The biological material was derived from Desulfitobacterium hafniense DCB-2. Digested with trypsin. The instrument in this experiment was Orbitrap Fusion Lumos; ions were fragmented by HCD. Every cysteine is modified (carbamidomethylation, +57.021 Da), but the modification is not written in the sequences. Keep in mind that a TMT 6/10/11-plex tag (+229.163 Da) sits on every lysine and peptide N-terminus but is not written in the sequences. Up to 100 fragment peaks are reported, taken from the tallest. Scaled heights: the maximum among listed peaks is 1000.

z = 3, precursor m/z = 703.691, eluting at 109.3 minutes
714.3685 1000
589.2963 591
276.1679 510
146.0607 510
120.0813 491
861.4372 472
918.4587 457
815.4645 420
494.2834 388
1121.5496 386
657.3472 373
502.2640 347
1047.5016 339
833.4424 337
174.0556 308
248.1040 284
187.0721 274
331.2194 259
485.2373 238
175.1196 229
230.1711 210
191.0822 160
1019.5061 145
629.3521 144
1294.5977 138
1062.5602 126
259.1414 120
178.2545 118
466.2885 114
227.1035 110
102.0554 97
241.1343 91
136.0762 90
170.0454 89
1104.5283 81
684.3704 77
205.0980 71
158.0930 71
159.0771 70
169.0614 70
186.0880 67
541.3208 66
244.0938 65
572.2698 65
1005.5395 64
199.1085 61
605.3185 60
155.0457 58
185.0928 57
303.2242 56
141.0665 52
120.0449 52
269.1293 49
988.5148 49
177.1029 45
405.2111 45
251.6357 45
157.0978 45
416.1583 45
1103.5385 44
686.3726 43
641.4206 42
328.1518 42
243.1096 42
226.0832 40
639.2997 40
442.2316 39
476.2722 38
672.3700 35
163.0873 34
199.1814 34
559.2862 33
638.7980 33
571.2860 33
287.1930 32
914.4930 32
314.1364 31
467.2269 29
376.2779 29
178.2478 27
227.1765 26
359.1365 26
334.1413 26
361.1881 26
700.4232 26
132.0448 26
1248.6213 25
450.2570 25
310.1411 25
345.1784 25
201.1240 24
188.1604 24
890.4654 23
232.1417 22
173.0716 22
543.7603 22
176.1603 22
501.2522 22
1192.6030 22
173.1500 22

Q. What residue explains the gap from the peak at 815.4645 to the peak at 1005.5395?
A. The peaks are 190.0750 apart, matching tryptophan (W) with oxidation to kynurenine with residue mass 190.0742.

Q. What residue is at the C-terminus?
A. Arginine, written R.

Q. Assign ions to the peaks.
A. y1 175.1196, y2 276.1679, y3 405.2111, y4 502.2640, y4++ 251.6357, y5 589.2963, y7 815.4645, y8 1005.5395, y9 1062.5602, y11 1248.6213, b1 331.2194, b2 494.2834, b3 657.3472, b4 714.3685, b5 861.4372, b6 918.4587, b7 1047.5016, b8 1104.5283, b9 1294.5977, y1-NH3 158.0930, y2-NH3 259.1414, y4-NH3 485.2373, y5-H2O 571.2860, y5-NH3 572.2698, y6-H2O 684.3704, y8-NH3 988.5148, b2-H2O 476.2722, a1 303.2242, a2 466.2885, a3 629.3521, a4 686.3726, a5 833.4424, a6 890.4654, a7 1019.5061, internal-SP-CO 157.0978, internal-GE-CO 159.0771, internal-GE-H2O 169.0614, internal-GF-CO 177.1029, internal-SP 185.0928, internal-GE 187.0721, internal-PE-CO 199.1085, internal-IL-CO 199.1814, internal-LS 201.1240, internal-GF 205.0980, internal-GEG-H2O 226.0832, internal-PE 227.1035, internal-IL 227.1765, internal-GEG 244.0938, internal-GW[+3.9949] 248.1040, internal-PET-H2O 310.1411, internal-SPE 314.1364, internal-PET 328.1518, internal-FGE 334.1413, internal-GW[+3.9949]I 361.1881, Imm-E 102.0554, Imm-F 120.0813, Imm-Y 136.0762, tag ion 230.1711

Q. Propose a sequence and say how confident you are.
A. TYYGFGEGW[+3.9949]ILSPETR 0.90

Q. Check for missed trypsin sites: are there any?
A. No, none.

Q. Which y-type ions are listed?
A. y1, y2, y3, y4, y5, y7, y8, y9 and y11.

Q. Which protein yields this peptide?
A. Anthranilate synthase (Dhaf_4375, B8FVH8), residues 49 to 64.

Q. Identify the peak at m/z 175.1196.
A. The peak at m/z 175.1196 is y1: the last residue (R), charge 1+.